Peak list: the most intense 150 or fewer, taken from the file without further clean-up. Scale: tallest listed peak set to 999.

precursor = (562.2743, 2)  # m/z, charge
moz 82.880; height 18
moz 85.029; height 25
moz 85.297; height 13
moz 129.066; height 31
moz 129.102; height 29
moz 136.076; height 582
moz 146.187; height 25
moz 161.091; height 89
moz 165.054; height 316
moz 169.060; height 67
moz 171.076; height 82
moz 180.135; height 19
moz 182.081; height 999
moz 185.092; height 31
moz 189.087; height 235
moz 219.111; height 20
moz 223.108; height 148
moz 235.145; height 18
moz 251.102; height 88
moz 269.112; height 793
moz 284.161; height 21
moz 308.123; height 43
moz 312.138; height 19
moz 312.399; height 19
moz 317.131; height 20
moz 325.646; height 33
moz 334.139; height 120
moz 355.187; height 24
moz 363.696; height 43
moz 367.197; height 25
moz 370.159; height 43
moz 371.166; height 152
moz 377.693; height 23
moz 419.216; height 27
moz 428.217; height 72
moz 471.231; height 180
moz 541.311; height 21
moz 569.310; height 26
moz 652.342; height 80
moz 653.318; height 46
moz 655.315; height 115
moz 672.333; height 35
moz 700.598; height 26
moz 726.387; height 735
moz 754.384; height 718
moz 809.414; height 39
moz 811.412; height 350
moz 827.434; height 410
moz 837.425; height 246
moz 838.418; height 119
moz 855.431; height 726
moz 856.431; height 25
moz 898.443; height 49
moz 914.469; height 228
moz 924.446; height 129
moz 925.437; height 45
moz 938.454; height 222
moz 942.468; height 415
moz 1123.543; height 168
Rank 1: GQERPSVTSY (confidence 99%)
Mods: none
Theoretical neutral mass: 1122.5306 Da
Mass error: +3.1 ppm
Backbone bonds with an ion: 7 of 9
Protein's organism: Homo sapiens
Neutral mass: 1122.534 Da
Residues whose order the peaks leave open: G1-Q2, P5-S6
Assigned peaks:
m/z 182.081: y1
m/z 269.112: y2
m/z 370.159: y3
m/z 653.318: y6
m/z 809.414: y7
m/z 938.454: y8
m/z 471.231: b4
m/z 655.315: b6
m/z 754.384: b7
m/z 377.693: b7++
m/z 855.431: b8
m/z 428.217: b8++
m/z 942.468: b9
m/z 251.102: y2-H2O
m/z 169.060: b2-NH3
m/z 837.425: b8-H2O
m/z 419.216: b8-H2O++
m/z 924.446: b9-H2O
m/z 925.437: b9-NH3
m/z 726.387: a7
m/z 827.434: a8
m/z 914.469: a9
m/z 1123.543: prec
m/z 161.091: internal TS-CO
m/z 171.076: internal TS-H2O
m/z 185.092: internal PS
m/z 189.087: internal TS
m/z 284.161: internal PSV
m/z 136.076: immonium Y
m/z 856.431: b8 13C

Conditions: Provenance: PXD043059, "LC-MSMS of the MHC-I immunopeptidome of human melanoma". This one is from Homo sapiens. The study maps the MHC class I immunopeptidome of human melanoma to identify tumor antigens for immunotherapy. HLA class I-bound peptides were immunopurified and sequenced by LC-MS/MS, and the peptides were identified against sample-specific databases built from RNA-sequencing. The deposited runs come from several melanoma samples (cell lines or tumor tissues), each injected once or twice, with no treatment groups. Recorded for this sample: extract: MHC class I immunoprecipitated peptides. The peptides were measured without protease digestion. For these measurements the instrument was orbitrap.